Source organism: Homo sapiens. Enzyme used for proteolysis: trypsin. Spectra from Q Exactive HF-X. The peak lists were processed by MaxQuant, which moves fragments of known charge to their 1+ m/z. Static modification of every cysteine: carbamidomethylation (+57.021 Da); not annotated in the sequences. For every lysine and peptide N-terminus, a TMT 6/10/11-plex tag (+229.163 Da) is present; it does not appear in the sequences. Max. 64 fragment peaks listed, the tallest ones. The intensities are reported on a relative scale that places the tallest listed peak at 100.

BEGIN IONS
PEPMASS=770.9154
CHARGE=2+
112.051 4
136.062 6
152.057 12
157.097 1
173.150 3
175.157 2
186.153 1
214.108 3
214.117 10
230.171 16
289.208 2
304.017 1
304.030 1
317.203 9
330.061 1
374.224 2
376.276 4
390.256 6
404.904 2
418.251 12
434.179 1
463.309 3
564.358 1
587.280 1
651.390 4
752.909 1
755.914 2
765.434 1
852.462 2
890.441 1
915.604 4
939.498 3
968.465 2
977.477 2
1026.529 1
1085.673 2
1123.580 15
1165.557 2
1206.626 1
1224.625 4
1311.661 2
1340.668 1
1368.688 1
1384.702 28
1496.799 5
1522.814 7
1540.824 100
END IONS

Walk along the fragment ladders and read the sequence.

The neutral mass of the precursor (m/z 770.9154, 2+) is 1539.816 Da.

y ions: C-terminus first, starting mass water plus a proton (19.018):
y1 376.276: +357.258 = K(+229.16)
y2 463.309: +87.033 = S
y3 564.358: +101.049 = T
y4 651.390: +87.032 = S
y5 765.434: +114.044 = N
y6 852.462: +87.028 = S
y7 939.498: +87.036 = S
y8 1026.529: +87.031 = S
y9 1123.580: +97.051 = P
y10 1224.625: +101.045 = T
Difference between MH+ and the last y ion: 316.20 = S with the terminal +229.16

Starting from a proton (1.007), the b series reads from the N-terminus:
b1 317.203: +316.196 = S with the terminal +229.16
b2 418.251: +101.048 = T
b(n) 890.441: +472.190 = a gap, left open
b(n) 977.477: +87.036 = S
b(n) 1165.557: +188.080 = a gap that fits G + M, or S + T (order open)
The gap from the last b ion to the whole peptide (MH+, less water) is 357.26, which corresponds to K(+229.16)

Spectrum assigned to STPSSSNSTSK (calc. 1539.815 Da).

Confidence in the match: confident, 99%
Ions assigned: 230.171 (cleaved tag); 289.208 (a1); 317.203 (b1); 376.276 (y1); 390.256 (a2); 418.251 (b2); 463.309 (y2); 564.358 (y3); 651.390 (y4); 765.434 (y5); 852.462 (y6); 890.441 (b7); 939.498 (y7); 977.477 (b8); 1026.529 (y8); 1123.580 (y9); 1165.557 (b10); 1206.626 (y10-H2O); 1224.625 (y10); 1540.824 (parent)